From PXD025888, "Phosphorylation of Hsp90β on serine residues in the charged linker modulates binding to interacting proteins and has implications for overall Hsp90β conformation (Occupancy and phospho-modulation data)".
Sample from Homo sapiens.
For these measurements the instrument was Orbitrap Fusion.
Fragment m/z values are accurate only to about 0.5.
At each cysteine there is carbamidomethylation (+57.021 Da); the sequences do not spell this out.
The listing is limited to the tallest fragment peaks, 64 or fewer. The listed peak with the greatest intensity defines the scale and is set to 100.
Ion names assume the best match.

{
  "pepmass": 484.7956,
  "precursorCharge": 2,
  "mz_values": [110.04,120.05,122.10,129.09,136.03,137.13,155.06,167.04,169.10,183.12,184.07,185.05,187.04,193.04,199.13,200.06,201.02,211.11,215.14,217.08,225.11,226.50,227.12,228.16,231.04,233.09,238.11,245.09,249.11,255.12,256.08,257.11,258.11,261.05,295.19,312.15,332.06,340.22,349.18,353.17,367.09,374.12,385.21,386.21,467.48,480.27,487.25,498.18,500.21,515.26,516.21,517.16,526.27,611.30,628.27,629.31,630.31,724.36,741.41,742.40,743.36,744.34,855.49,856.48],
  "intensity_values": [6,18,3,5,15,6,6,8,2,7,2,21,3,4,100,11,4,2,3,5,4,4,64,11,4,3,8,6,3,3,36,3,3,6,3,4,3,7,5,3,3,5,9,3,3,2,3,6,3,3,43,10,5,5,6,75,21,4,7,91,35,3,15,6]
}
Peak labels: 185.05 is y1; 256.08 is y2; 385.21 is y3; 516.21 is y4; 629.31 is y5; 742.40 is y6; 855.49 is y7; 227.12 is b2; 340.22 is b3; 167.04 is y1-H2O; 238.11 is y2-H2O; 498.18 is y4-H2O; 611.30 is y5-H2O; 724.36 is y6-H2O; 199.13 is a2; 312.15 is a3; 386.21 is y3 13C; 517.16 is y4 13C; 630.31 is y5 13C; 743.36 is y6 13C; 856.48 is y7 13C
Best candidate: LLILMEAR(+10.01), near certain, 99%
Modified residues: a heavy SILAC label on R8 | Elemental formula: C37[13C]6H79N7[15N]4O11S | Precursor error: +0.3 ppm | Protein: Isoleucine--tRNA ligase, cytoplasmic (IARS1, P41252) | Protein positions: 255-262 | Species: Homo sapiens | Observed mass: 967.577 Da